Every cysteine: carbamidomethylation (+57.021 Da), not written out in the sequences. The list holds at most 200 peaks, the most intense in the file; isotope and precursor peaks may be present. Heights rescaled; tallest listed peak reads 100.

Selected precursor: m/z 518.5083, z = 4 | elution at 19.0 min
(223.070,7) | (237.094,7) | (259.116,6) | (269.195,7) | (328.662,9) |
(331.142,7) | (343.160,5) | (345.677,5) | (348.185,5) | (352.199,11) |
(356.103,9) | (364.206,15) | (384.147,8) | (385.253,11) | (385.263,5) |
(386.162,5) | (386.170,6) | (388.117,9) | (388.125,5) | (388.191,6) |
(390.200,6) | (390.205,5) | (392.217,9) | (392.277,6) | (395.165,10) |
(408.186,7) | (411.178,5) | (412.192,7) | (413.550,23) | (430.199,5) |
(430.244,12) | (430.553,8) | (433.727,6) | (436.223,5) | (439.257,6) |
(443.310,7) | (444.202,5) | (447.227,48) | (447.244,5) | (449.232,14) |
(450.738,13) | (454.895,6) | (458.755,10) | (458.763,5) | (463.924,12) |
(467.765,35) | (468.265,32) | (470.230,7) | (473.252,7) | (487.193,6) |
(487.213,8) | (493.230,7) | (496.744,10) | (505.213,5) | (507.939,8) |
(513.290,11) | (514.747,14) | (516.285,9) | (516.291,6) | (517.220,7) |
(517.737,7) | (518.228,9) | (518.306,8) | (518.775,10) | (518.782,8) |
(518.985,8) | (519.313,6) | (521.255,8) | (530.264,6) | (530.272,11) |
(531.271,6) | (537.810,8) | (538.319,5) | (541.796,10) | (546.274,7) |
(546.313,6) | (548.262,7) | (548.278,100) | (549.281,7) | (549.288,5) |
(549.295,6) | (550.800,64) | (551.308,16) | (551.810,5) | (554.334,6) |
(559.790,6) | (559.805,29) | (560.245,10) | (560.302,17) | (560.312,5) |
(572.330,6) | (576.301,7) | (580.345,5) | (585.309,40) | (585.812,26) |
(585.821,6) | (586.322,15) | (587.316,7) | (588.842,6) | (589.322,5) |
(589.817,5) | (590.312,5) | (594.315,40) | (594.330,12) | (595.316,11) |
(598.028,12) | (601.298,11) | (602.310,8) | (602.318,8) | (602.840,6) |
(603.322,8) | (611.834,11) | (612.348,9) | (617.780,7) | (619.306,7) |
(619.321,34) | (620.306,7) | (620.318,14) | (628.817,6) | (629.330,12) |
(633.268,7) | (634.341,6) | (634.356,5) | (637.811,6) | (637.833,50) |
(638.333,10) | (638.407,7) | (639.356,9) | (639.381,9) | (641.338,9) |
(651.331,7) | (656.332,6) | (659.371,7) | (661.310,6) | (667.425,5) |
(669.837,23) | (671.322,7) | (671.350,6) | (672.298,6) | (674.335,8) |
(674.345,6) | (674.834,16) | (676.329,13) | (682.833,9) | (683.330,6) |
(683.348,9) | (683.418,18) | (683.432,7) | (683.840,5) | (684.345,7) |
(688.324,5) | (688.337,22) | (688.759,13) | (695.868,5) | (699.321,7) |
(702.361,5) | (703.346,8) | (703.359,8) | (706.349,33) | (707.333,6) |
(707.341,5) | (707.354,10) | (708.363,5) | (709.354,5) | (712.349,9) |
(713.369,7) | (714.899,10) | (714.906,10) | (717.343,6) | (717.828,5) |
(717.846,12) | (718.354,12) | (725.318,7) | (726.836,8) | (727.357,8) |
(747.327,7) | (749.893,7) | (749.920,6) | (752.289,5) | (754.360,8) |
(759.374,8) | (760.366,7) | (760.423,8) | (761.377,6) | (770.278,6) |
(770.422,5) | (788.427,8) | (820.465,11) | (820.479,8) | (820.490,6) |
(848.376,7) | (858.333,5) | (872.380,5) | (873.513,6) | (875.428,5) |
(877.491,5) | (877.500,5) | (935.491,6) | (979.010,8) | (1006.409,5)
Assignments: no ion series assigned
Interpretation: no reliable match

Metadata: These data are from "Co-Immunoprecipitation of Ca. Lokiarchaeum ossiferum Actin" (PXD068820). The biological source of the sample is Candidatus Lokiarchaeum ossiferum. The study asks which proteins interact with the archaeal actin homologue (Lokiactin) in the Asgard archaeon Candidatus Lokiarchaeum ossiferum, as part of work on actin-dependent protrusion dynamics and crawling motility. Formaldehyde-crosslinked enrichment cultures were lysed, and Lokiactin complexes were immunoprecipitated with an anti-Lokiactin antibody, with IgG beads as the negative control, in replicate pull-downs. Conditions of this sample: material: formaldehyde-crosslinked cell lysate; treatment: anti-Lokiactin antibody pull-down; extract: immunoprecipitation, on-bead digest. Peptides were generated by digestion with trypsin. Instrument | timsTOF HT.